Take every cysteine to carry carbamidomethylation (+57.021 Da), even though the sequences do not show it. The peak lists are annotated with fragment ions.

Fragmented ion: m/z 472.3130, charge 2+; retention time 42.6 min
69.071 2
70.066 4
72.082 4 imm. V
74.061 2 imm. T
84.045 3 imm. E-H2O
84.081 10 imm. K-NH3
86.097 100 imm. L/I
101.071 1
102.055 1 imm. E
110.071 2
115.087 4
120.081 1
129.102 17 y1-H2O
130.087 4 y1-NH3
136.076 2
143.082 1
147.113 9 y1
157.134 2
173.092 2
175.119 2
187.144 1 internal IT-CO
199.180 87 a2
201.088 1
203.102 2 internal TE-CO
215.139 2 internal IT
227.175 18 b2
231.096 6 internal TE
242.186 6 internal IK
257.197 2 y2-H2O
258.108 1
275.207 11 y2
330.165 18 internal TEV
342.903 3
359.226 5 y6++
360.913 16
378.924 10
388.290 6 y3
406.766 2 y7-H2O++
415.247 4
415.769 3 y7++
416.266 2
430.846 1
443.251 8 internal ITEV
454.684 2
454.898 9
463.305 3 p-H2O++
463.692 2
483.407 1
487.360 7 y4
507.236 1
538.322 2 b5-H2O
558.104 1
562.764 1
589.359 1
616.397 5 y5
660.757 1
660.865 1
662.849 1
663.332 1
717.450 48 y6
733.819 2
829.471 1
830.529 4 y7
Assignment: LITEVIKK (prob. 99%)
Modified residues: none
Molecular formula: C44H82N10O12
Calculated mass: 942.6114 Da
Error: +0.1 ppm
Bonds covered: 7 of 7
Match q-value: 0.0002
Protein match: YsdC (BATR1942_12190, A0ABN3ZCD1)
Residues: 342-349
Measured neutral mass: 942.611 Da
Residues whose order the peaks leave open: none

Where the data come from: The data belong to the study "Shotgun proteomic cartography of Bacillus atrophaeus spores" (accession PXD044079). The sample comes from Bacillus atrophaeus ATCC 9372. Recorded for this sample: strain: ATCC 9372; material: spores; extract: SDS-PAGE single band, trypsin digest. Peptides were produced with trypsin as the protease. Mass spectrometer used: Q Exactive HF.